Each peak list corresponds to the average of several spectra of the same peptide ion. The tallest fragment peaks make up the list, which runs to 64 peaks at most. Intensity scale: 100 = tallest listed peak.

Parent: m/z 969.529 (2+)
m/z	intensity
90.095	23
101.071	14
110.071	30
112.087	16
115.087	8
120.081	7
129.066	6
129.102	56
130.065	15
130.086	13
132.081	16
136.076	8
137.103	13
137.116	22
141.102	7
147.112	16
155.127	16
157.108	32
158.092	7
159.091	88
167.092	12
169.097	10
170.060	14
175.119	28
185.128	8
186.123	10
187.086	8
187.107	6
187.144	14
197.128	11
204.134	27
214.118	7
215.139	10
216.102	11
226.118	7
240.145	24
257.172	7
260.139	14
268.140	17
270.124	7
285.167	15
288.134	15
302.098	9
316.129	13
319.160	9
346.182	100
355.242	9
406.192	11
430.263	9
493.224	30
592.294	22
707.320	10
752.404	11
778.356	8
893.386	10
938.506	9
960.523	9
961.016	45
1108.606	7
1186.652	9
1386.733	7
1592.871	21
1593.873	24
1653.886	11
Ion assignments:
175.119 → y1
346.182 → y3
1186.652 → y11
1386.733 → y13
1653.886 → y16
285.167 → b2
752.404 → b7
938.506 → b9
1108.606 → b11
1592.871 → b15
157.108 → y1-18
158.092 → y1-17
268.140 → b2-17
257.172 → a2
960.523 → p-18^2+
961.016 → p-17^2+
101.071 → immonium Q
112.087 → immonium R-17
1593.873 → b15 M+1
Assignment: RQPAVAESVVAQIKDGNR
Estimated confidence: strong, 90%
Modified residues: none
Calculated monoisotopic mass: 1937.0443 Da
Matched intensity: 36%
Organism: Escherichia coli
Residues whose order the peaks leave open: R1-Q2, P3-V5, A6-E7, S8-V9, V10-A11, Q12-D15, G16-N17

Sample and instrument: Taxon: Escherichia coli. Dissociation method: HCD.